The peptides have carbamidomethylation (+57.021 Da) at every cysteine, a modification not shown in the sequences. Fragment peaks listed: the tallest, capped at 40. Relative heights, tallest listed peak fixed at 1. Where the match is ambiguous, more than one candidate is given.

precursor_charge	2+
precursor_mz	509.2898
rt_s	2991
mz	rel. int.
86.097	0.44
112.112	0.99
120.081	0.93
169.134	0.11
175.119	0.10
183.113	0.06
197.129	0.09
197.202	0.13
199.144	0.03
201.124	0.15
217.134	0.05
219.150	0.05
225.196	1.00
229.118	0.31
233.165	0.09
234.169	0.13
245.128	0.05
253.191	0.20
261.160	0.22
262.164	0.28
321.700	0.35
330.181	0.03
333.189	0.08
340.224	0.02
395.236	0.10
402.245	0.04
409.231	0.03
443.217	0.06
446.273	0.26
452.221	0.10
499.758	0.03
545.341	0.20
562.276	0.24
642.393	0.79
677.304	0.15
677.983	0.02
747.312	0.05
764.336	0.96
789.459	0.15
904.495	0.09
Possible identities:
1) LDFPVLASR (confident)
Calculated monoisotopic mass: 1016.5655 Da
Explained intensity: 47%
Cleavages seen: 7 of 8
Protein: UDP-glucose 6-dehydrogenase (slr1299, P72834)
Location: 414-422
Precursor neutral mass: 1016.565 Da
Annotation: 120.081 = F immonium | 642.393 = y6 | 86.097 = L/I immonium | 321.700 = y6^2+ | 229.118 = b2 | 446.273 = y4 | 545.341 = y5 | 201.124 = a2 | 789.459 = y7 | 169.134 = int. PV-CO | 175.119 = y1 | 395.236 = y7^2+ | 904.495 = y8 | 197.129 = int. PV | 333.189 = y3 | 217.134 = int. FP-CO | 245.128 = int. FP

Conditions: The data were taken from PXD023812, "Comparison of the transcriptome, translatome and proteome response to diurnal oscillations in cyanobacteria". The sample was taken from Synechocystis sp. PCC 6803 substr. GT-I. Conditions of this sample: strain: PCC 6803 substrain GT-I; material: cells; medium: BG-11; setting: turbidostat photobioreactor, artificial day-night light regime, 7% CO2. Enzyme used for proteolysis: trypsin. Instrument used: Q Exactive HF. Fragmentation used: HCD.